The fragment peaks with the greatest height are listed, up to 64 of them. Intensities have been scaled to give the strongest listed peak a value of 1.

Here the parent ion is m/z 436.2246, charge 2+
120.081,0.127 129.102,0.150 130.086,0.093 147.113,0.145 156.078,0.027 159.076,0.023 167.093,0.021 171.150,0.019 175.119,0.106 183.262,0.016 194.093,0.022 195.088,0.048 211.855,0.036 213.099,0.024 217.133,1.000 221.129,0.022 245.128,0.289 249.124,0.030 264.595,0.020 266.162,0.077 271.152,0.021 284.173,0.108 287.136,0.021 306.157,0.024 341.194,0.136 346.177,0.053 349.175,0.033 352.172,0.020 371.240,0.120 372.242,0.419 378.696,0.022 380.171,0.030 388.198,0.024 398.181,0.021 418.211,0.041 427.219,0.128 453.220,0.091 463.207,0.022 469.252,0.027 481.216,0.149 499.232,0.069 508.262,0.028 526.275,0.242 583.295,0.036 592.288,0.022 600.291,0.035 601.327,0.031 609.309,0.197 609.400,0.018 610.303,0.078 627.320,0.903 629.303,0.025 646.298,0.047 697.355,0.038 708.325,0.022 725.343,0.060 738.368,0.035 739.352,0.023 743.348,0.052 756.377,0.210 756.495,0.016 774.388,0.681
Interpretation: PFTGQGHK (firm, 99%)
Modifications: none
Calculated mass: 870.4348 Da
Share of listed intensity explained: 74%
Cleavages seen: 7 of 7
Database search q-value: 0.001
Precursor neutral mass: 870.435 Da
Peptide ends: one end was not made by the enzyme
Order not fixed by the main ion series: none
Peak annotations: 120.081 -> imm(F) | 129.102 -> y1-H2O | 130.086 -> y1-NH3 | 147.113 -> y1 | 159.076 -> int. TG | 167.093 -> int. GH-CO | 195.088 -> int. GH | 217.133 -> a2 | 221.129 -> int. FT-CO | 245.128 -> b2 | 249.124 -> int. FT | 266.162 -> y2-H2O | 284.173 -> y2 | 287.136 -> int. TGQ | 341.194 -> y3 | 346.177 -> b3 | 378.696 -> y7-H2O^2 | 380.171 -> int. GQGH | 427.219 -> precursor-H2O^2 | 469.252 -> y4 | 526.275 -> y5 | 609.309 -> y6-H2O | 610.303 -> y6-NH3 | 627.320 -> y6 | 725.343 -> b7 | 756.377 -> y7-H2O | 774.388 -> y7

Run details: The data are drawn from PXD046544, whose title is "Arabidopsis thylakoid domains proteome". Material from Arabidopsis thaliana was analysed. Thylakoids from rosettes solubilised with digitonin, fractions pelleted by differential centrifugation; short SDS-PAGE, in-gel trypsin digestion; C18 nanoLC 60 min gradient, Q Exactive HF data-dependent MS/MS, iRT peptides spiked. Recorded for this sample: strain: Col-0; genotype: wild type; material: thylakoid stroma lamellae fraction. The peptides come from proteins digested with trypsin. Fragmentation = HCD.